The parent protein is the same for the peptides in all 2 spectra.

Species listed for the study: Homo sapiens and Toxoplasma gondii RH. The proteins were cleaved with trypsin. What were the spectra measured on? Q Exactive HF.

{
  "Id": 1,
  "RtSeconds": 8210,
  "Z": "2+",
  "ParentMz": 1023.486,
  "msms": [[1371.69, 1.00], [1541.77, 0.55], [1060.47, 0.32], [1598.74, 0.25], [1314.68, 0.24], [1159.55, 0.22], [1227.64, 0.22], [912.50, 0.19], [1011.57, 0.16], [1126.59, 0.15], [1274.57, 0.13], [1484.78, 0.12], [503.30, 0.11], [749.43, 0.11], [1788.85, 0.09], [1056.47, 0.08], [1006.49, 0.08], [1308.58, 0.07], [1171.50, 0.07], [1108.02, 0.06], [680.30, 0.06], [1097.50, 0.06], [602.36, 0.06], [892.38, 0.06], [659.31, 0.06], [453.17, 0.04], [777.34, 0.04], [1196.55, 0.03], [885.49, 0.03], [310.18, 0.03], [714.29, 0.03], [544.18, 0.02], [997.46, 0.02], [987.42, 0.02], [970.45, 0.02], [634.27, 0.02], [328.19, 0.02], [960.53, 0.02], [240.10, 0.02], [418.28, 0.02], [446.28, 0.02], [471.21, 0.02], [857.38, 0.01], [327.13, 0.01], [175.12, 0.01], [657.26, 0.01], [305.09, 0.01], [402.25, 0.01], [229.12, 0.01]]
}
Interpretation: EQSC(+57.02)GLGSTDVYFVTVQR (confident)
Interpreted peaks: 175.12 y1, 402.25 y3, 503.30 y4, 602.36 y5, 749.43 y6, 912.50 y7, 1011.57 y8, 1126.59 y9, 1227.64 y10, 1314.68 y11, 1371.69 y12, 1484.78 y13, 1788.85 y16, 240.10 b2-H2O, 327.13 b3-H2O, 544.18 b5-H2O, 657.26 b6-H2O, 714.29 b7-H2O, 305.09 SC(+57.02)G internal

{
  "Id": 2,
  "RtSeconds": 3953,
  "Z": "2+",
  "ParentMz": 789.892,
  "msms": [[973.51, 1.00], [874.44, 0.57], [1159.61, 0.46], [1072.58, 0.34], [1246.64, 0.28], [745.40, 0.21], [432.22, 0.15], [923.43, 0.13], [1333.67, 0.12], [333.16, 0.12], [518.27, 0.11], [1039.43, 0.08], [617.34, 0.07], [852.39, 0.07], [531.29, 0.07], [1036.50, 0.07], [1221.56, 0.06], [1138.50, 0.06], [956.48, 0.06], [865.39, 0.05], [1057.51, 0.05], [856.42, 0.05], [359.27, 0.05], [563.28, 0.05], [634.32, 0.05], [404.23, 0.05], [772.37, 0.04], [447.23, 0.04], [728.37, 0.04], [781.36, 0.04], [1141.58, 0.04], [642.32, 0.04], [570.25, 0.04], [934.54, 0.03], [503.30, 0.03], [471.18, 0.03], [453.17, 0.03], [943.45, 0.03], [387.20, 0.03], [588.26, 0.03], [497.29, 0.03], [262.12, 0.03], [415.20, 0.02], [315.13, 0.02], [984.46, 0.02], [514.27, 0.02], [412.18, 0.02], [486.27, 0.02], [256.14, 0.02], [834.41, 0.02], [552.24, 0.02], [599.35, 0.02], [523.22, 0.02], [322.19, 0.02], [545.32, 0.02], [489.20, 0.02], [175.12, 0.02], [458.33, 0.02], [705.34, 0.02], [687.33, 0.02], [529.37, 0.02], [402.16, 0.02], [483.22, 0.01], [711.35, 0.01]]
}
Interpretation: SASSSSVVEQVANASR (confident)
Interpreted peaks: 175.12 y1, 447.23 y4, 518.27 y5, 617.34 y6, 745.40 y7, 874.44 y8, 973.51 y9, 1072.58 y10, 1159.61 y11, 1246.64 y12, 1333.67 y13, 705.34 b8, 728.37 y7-NH3, 856.42 y8-H2O, 956.48 y9-NH3, 315.13 b4-H2O, 402.16 b5-H2O, 489.20 b6-H2O, 588.26 b7-H2O, 687.33 b8-H2O

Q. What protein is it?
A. Uncharacterized protein (BN1205_070140, A0A125YG06, Toxoplasma gondii).